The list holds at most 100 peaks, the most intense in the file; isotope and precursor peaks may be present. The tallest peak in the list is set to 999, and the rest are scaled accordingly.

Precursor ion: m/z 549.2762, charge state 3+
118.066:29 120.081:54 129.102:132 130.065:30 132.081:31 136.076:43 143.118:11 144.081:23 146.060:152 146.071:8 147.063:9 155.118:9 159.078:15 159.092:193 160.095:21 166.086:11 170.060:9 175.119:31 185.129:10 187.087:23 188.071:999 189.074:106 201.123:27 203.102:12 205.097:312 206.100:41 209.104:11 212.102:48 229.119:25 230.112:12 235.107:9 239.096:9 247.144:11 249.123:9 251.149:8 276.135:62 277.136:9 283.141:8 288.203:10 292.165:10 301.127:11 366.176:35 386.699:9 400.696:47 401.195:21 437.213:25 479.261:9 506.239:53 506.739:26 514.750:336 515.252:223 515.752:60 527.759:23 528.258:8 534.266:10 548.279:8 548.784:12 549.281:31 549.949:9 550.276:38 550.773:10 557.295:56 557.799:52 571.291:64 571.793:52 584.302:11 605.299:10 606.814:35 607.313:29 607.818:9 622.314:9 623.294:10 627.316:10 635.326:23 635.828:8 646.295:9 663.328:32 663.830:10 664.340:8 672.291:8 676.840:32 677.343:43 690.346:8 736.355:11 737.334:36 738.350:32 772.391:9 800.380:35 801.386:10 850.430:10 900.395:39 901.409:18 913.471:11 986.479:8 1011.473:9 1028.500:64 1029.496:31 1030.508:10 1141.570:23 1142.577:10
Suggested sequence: KYNWAHLDIAGTAW - almost certain
Modified residues: none
Theoretical neutral mass: 1644.8049 Da
Share of listed intensity explained: 51%
Bonds covered: 10 of 13
Measured neutral mass: 1644.807 Da
Peak annotations:
m/z 136.076: imm. Y
m/z 159.078: internal-GT
m/z 159.092: imm. W
m/z 160.095: imm. W isotope
m/z 185.129: internal-IA
m/z 187.087: y1-H2O
m/z 201.123: internal-LD-CO
m/z 205.097: y1
m/z 206.100: y1 isotope
m/z 209.104: internal-AH
m/z 212.102: internal-AGT-H2O
m/z 229.119: internal-LD
m/z 230.112: internal-AGT
m/z 251.149: internal-HL
m/z 276.135: y2
m/z 277.136: y2 isotope
m/z 292.165: b2
m/z 366.176: internal-HLD
m/z 400.696: b6++
m/z 401.195: b6++ isotope
m/z 437.213: internal-AHLD
m/z 479.261: internal-HLDI
m/z 506.239: b8-NH3++
m/z 506.739: b8-NH3++ isotope
m/z 514.750: b8++
m/z 515.252: b8++ isotope
m/z 515.752: b8++ 2nd isotope
m/z 549.281: precursor+++
m/z 571.291: b9++
m/z 571.793: b9++ isotope
m/z 606.814: b10++
m/z 607.313: b10++ isotope
m/z 607.818: b10++ 2nd isotope
m/z 635.326: b11++
m/z 635.828: b11++ isotope
m/z 646.295: b5-NH3
m/z 663.328: b5
m/z 676.840: b12-H2O++
m/z 677.343: b12-NH3++
m/z 772.391: a6
m/z 800.380: b6
m/z 801.386: b6 isotope
m/z 913.471: b7
m/z 1011.473: b8-NH3
m/z 1028.500: b8
m/z 1029.496: b8 isotope
m/z 1030.508: b8 2nd isotope
m/z 1141.570: b9
m/z 1142.577: b9 isotope

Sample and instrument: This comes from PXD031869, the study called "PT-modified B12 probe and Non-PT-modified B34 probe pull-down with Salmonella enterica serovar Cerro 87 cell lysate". Sample origin: Salmonella enterica subsp. enterica serovar Cerro. Pull-down of proteins from Salmonella enterica serovar Cerro 87 lysate using biotinylated DNA probes with or without phosphorothioate (PT) modification. The design compares proteins bound to the PT-modified probe (B12) with those bound to the non-PT probe (B34), which has the same sequence. The proteins were cleaved with trypsin. For these measurements the instrument was Q Exactive.